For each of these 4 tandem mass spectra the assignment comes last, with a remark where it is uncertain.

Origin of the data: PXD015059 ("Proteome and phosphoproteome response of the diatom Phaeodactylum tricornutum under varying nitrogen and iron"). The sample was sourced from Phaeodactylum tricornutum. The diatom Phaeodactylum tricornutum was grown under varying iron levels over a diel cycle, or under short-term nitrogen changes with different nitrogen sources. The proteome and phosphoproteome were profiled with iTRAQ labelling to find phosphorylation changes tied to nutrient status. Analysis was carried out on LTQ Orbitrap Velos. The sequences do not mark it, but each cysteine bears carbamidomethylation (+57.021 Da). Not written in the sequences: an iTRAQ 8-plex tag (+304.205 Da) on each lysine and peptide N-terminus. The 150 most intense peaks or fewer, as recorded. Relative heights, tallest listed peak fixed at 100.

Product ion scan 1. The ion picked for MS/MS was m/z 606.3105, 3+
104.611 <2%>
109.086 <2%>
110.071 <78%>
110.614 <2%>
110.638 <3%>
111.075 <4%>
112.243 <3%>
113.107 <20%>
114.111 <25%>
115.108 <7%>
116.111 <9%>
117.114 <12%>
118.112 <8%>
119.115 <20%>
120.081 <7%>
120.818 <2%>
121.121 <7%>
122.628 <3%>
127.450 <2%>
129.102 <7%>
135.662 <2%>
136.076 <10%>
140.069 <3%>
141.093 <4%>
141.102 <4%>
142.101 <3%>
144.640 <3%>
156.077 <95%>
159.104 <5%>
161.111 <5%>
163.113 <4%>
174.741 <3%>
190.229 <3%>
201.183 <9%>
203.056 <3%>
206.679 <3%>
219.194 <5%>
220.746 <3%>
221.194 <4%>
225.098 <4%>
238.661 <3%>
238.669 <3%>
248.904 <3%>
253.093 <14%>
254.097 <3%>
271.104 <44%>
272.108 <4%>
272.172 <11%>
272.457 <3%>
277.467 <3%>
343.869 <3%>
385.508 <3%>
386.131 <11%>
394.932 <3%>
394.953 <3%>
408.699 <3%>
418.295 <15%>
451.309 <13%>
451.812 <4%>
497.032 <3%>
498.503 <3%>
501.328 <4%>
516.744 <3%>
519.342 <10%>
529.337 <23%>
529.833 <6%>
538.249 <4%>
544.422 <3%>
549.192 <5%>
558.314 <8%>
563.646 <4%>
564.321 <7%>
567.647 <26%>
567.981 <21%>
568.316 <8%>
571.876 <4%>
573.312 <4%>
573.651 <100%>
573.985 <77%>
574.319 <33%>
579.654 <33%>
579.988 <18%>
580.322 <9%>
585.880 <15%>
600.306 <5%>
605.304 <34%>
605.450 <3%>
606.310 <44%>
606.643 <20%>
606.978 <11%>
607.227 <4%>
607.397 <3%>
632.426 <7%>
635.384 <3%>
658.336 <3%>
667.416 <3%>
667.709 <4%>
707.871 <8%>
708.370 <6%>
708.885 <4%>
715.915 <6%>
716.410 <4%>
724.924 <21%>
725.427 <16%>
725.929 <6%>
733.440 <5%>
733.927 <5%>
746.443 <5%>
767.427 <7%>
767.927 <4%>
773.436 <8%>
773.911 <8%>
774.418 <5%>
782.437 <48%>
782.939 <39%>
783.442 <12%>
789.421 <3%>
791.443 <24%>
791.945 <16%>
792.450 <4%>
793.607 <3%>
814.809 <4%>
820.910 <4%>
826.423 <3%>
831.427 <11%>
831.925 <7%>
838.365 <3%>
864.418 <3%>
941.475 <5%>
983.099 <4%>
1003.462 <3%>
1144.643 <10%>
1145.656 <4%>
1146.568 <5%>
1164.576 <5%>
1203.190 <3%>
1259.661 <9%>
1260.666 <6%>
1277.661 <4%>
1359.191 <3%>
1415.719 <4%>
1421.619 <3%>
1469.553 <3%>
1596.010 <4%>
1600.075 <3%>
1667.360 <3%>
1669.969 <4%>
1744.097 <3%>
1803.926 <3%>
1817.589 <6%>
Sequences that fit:
- LTIIRSS[+79.9663]LYDDH | favoured
- LTIIRS[+79.9663]SLYDDH | outside chance
Fragment annotation, assuming the first: prec-98^3+ = 573.651 | y1 = 156.077 | H immonium = 110.071 | prec-98^3+ isotope = 573.985 | b11-98^2+ = 782.437 | y2 = 271.104 | prec^3+ = 606.310 | b11-98^2+ isotope = 782.939 | prec-98^3+ 2nd isotope = 574.319 | reporter ion = 114.111 | b7-98^2+ = 529.337 | b10-98^2+ = 724.924 | reporter ion = 119.115 | prec^3+ isotope = 606.643 | reporter ion = 113.107 | b10-98^2+ isotope = 725.427 | b1 = 418.295 | b8-98^2+ = 585.880 | y2-18 = 253.093 | b5^2+ = 451.309 | b11-98^2+ 2nd isotope = 783.442 | reporter ion = 117.114 | prec^3+ 2nd isotope = 606.978 | y3 = 386.131 | b11^2+ = 831.427 | Y immonium = 136.076 | b2 = 519.342 | reporter ion = 116.111 | reporter ion = 118.112 | b10^2+ = 773.911 | reporter ion = 115.108 | b11^2+ isotope = 831.925 | reporter ion = 121.121 | b3 = 632.426 | b7-98^2+ isotope = 529.833 | b10-98^2+ 2nd isotope = 725.929 | y4 = 549.192 | prec-18^3+ = 600.306 | b10^2+ isotope = 774.418 | y2 isotope = 272.108 | b2-18 = 501.328 | b5^2+ isotope = 451.812 | H immonium isotope = 111.075 | y2-18 isotope = 254.097 | b9-98^2+ = 667.416

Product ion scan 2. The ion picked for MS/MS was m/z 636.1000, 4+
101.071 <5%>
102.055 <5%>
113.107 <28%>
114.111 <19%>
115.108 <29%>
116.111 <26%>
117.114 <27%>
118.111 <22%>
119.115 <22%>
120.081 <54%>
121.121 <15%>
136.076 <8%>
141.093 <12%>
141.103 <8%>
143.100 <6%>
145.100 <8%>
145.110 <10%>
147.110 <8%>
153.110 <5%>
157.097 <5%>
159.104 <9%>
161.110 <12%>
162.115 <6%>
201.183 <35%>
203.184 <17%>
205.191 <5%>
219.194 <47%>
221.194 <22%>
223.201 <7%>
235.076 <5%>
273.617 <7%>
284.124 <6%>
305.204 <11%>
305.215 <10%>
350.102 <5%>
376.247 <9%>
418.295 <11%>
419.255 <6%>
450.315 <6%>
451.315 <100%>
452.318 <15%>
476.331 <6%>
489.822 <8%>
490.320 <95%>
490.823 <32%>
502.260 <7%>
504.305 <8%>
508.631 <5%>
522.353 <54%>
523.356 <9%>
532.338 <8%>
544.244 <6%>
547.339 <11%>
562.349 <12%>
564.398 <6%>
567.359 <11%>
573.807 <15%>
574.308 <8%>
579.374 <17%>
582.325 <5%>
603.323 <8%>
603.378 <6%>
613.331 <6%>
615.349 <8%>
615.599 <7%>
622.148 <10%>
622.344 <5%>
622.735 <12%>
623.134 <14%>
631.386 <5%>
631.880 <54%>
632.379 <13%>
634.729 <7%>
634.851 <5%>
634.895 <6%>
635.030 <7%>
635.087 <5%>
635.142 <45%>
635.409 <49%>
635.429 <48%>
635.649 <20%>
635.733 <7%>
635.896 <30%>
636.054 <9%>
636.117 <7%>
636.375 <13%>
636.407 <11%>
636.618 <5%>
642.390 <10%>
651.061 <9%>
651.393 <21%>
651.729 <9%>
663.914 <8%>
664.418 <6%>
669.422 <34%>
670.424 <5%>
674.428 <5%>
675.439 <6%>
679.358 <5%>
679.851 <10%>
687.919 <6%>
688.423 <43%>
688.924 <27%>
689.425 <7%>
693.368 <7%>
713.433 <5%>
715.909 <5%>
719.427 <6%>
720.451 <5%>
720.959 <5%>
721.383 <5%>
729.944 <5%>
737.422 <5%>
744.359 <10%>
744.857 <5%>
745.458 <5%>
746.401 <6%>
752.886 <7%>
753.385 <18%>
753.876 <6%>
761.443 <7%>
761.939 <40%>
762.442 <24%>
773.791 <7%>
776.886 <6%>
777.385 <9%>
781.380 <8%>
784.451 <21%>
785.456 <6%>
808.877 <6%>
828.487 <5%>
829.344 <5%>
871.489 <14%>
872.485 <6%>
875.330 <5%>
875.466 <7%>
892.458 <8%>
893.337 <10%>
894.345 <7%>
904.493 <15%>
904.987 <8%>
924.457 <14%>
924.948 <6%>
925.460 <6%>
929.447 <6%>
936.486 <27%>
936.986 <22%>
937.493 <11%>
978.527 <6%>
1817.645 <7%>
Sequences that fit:
- LEKPGELM[+15.9949]M[+15.9949]SDFAK as its M+1 isotope | secure
Fragment annotation: y1 = 451.315 | b3^2+ = 490.320 | y2 = 522.353 | b6^2+ = 631.880 | b7^2+ = 688.423 | b8^2+ = 761.939 | y3 = 669.422 | b3^2+ isotope = 490.823 | reporter ion = 115.108 | reporter ion = 113.107 | b11^2+ = 936.486 | reporter ion = 117.114 | b7^2+ isotope = 688.924 | reporter ion = 116.111 | b8^2+ isotope = 762.442 | b11^2+ isotope = 936.986 | reporter ion = 119.115 | reporter ion = 118.111 | y4 = 784.451 | reporter ion = 114.111 | reporter ion = 121.121 | y1 isotope = 452.318 | y5 = 871.489 | b6^2+ isotope = 632.379 | internal-EK = 562.349 | b5^2+ = 567.359 | b1 = 418.295 | b2 = 547.339 | b11^2+ 2nd isotope = 937.493 | intact tag = 305.215 | y2 isotope = 523.356 | y11^2+ = 781.380 | b7^2+ 2nd isotope = 689.425 | y4 isotope = 785.456 | internal-PGE = 284.124 | internal-PGELM[+15.9949] = 544.244 | y5 isotope = 872.485 | E immonium = 102.055 | internal-M[+15.9949]SD = 350.102 | y3 isotope = 670.424 | internal-M[+15.9949]S = 235.076

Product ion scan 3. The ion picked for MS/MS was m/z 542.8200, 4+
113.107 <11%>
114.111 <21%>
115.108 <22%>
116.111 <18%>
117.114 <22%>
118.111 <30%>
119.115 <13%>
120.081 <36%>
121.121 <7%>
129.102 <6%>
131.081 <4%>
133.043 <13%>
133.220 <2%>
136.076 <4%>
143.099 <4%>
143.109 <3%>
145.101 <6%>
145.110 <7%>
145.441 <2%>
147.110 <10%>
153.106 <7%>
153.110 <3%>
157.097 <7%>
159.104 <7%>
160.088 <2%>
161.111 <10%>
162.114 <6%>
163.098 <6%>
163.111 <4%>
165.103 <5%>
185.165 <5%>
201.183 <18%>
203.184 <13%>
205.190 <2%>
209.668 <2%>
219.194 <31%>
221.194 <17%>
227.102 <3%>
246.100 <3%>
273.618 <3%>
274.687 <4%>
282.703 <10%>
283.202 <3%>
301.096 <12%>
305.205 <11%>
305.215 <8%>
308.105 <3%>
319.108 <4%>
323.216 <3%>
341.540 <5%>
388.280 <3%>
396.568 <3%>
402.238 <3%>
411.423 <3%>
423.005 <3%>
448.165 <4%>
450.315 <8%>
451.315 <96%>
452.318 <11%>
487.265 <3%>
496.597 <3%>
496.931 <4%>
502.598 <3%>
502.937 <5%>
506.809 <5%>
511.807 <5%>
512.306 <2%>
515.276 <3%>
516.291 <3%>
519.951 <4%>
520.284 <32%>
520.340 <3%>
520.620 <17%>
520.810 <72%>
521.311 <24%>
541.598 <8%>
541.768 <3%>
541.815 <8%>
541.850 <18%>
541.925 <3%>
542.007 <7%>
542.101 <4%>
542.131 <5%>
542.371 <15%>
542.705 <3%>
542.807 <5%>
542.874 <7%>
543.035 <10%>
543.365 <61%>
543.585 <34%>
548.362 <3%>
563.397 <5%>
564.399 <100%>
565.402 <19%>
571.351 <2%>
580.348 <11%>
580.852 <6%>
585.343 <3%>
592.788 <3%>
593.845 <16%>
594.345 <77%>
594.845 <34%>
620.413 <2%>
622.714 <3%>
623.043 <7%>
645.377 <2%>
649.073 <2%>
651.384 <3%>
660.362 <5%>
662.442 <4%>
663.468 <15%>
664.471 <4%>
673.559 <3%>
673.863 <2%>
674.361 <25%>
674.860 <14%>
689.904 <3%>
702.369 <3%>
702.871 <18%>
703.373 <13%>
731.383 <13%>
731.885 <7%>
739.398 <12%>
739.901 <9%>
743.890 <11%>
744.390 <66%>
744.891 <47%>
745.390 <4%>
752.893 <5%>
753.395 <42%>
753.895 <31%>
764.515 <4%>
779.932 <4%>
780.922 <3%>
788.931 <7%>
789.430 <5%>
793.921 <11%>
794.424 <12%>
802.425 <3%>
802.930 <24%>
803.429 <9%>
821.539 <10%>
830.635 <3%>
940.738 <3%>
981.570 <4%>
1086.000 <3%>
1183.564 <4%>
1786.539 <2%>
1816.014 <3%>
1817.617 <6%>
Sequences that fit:
- TDSKFCGTVLK | secure
Fragment annotation: y2 = 564.399 | y1 = 451.315 | b5^2+ = 594.345 | b4^2+ = 520.810 | b8-18^2+ = 744.390 | b8-18^2+ isotope = 744.891 | b8^2+ = 753.395 | b5^2+ isotope = 594.845 | b8^2+ isotope = 753.895 | reporter ion = 118.111 | b6^2+ = 674.361 | b4^2+ isotope = 521.311 | b9^2+ = 802.930 | reporter ion = 115.108 | reporter ion = 117.114 | reporter ion = 114.111 | y2 isotope = 565.402 | reporter ion = 116.111 | b7^2+ = 702.871 | y3 = 663.468 | b6^2+ isotope = 674.860 | b7^2+ isotope = 703.373 | C(cam) immonium = 133.043 | reporter ion = 119.115 | internal-CGT-18 = 301.096 | b9-18^2+ isotope = 794.424 | y1 isotope = 452.318 | reporter ion = 113.107 | b9-18^2+ = 793.921 | y5 = 821.539 | y2^2+ = 282.703 | b9^2+ isotope = 803.429 | intact tag = 305.215 | reporter ion = 121.121 | b4-18^2+ = 511.807 | internal-CGT = 319.108 | b8-18^2+ 2nd isotope = 745.390 | y6 = 981.570 | y3 isotope = 664.471 | y4 = 764.515 | b5-18^2+ = 585.343 | internal-FC = 308.105 | internal-SK = 520.340 | y2^2+ isotope = 283.202 | b4-18^2+ isotope = 512.306

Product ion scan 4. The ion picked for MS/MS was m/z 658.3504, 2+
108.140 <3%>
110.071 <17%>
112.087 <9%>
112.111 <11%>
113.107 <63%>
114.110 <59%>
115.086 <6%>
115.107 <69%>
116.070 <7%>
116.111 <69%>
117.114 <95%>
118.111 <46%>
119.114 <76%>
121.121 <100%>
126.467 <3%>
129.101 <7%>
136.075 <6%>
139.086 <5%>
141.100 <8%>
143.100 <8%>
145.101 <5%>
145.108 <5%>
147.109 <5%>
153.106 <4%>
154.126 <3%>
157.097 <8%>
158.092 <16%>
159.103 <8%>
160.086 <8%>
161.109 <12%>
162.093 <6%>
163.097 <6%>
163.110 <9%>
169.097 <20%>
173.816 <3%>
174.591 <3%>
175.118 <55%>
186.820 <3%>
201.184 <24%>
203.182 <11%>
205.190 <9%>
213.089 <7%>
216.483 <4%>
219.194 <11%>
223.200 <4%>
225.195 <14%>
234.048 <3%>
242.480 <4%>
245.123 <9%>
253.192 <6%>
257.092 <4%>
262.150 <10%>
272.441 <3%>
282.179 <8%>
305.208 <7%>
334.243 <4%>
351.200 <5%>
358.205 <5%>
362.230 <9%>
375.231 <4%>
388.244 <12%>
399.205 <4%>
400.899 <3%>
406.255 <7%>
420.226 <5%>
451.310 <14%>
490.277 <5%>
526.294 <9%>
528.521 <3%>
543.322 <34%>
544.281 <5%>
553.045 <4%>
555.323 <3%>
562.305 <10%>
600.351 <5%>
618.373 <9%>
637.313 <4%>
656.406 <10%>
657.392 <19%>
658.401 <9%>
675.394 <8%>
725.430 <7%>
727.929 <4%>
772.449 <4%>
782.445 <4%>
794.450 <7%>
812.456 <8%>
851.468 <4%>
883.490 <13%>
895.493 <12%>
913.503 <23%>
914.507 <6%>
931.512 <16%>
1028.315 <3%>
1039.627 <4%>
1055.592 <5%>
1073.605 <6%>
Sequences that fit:
- TSS[+79.9663]LPAISR | probable
- TS[+79.9663]SLPAISR | outside chance
Fragment annotation, assuming the first: reporter ion = 121.121 | reporter ion = 117.114 | reporter ion = 119.114 | reporter ion = 116.111 | reporter ion = 115.107 | reporter ion = 113.107 | reporter ion = 114.110 | y1 = 175.118 | reporter ion = 118.111 | y5 = 543.322 | y1-17 = 158.092 | y2 = 262.150 | y6 = 656.406 | y2-17 = 245.123 | y5-17 = 526.294 | R-17 immonium = 112.087 | internal-LPA = 282.179 | b4-98 = 675.394 | y8-98 = 812.456 | intact tag = 305.208 | y7-98 = 725.430 | b1 = 406.255 | y3-17 = 358.205 | y3 = 375.231 | b5-98 = 772.449